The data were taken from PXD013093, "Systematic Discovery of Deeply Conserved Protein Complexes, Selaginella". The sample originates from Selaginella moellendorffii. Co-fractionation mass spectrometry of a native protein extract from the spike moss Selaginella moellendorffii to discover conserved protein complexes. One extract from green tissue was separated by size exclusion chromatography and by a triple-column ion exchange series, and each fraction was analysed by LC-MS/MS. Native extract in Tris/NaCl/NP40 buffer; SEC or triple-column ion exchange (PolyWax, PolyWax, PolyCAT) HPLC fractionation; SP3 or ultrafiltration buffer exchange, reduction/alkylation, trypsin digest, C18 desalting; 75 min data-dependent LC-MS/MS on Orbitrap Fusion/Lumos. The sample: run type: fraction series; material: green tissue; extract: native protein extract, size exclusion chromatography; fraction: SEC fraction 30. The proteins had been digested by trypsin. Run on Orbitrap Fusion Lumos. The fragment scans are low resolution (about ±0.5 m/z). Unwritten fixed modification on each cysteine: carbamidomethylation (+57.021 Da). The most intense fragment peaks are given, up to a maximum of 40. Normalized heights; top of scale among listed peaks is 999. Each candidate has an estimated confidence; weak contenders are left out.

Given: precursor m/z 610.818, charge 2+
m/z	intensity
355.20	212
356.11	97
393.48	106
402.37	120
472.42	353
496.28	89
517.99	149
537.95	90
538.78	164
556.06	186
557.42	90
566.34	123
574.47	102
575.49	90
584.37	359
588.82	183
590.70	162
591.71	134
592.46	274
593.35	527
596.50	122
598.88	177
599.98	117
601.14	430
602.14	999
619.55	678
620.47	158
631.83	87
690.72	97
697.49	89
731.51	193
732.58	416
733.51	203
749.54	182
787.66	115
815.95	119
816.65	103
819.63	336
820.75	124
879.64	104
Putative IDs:
  DASGASIFPSLR (fairly confident, 90%)
Chemical formula: C53H85N15O18
Intensity explained: 50%
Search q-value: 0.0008
Measured neutral mass: 1219.621 Da
Peak identities: 602.14 -> prec-H2O++ | 619.55 -> y5 | 732.58 -> y6 | 584.37 -> b7-H2O | 472.42 -> y4 | 819.63 -> y7 | 733.51 -> y6 isotope | 731.51 -> b8-H2O | 749.54 -> b8 | 620.47 -> y5 isotope | 517.99 -> y10++ | 820.75 -> y7 isotope | 402.37 -> b5